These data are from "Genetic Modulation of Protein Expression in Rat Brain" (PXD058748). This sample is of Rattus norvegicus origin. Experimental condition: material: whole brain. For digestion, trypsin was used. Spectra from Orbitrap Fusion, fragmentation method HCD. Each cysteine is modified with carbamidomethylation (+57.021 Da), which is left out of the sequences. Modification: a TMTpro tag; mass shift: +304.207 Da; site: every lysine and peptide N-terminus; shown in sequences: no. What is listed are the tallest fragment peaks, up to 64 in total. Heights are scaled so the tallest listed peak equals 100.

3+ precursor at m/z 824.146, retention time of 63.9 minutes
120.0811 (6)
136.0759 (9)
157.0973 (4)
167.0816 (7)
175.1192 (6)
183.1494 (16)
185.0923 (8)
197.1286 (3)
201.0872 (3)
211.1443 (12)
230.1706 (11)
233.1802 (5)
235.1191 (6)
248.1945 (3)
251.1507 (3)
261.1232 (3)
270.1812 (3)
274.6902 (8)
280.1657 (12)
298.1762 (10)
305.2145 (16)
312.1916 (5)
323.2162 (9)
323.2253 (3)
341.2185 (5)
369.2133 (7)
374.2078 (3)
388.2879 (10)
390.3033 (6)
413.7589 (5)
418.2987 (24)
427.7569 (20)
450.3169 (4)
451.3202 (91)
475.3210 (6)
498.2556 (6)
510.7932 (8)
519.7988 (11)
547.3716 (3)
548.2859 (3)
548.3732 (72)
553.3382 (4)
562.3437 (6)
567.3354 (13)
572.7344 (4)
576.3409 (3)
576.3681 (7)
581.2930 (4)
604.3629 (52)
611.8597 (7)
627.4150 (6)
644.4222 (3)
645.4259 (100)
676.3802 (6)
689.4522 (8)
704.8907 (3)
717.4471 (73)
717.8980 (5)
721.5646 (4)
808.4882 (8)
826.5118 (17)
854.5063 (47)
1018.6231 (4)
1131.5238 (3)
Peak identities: y1 = 451.3202, y2 = 548.3732, y2++ = 274.6902, y3 = 645.4259, y3++ = 323.2162, y4 = 808.4882, y6 = 1018.6231, b1 = 418.2987, b2 = 475.3210, b3 = 604.3629, b4 = 717.4471, b5 = 854.5063, b5++ = 427.7569, b7++ = 519.7988, b8++ = 576.3409, b9++ = 611.8597, b10++ = 676.3802, y3-H2O = 627.4150, b7-H2O++ = 510.7932, b8-H2O++ = 567.3354, b11-H2O++ = 717.8980, a1 = 390.3033, a3 = 576.3681, a4 = 689.4522, a5 = 826.5118, internal PS-CO = 157.0973, internal PS-H2O = 167.0816, internal PL-CO = 183.1494, internal PS = 185.0923, internal AE = 201.0872, internal PL = 211.1443, internal HP = 235.1191, internal LH = 251.1507, internal YP = 261.1232, internal PSL-H2O = 280.1657, internal PSL = 298.1762, internal TPL = 312.1916, internal PSLA = 369.2133, internal PLY = 374.2078, internal PSLAE = 498.2556, Y immonium = 136.0759, cleaved tag = 305.2145
Shortlist: {"IGELHPSLAETPLYPPK": "confident"}
Modifications: only the fixed ones; Molecular formula: C103[13C]14H186N22[15N]4O31; Calculated monoisotopic mass: 2469.4128 Da; Cleavages seen: 14 of 16; Observed mass: 2469.416 Da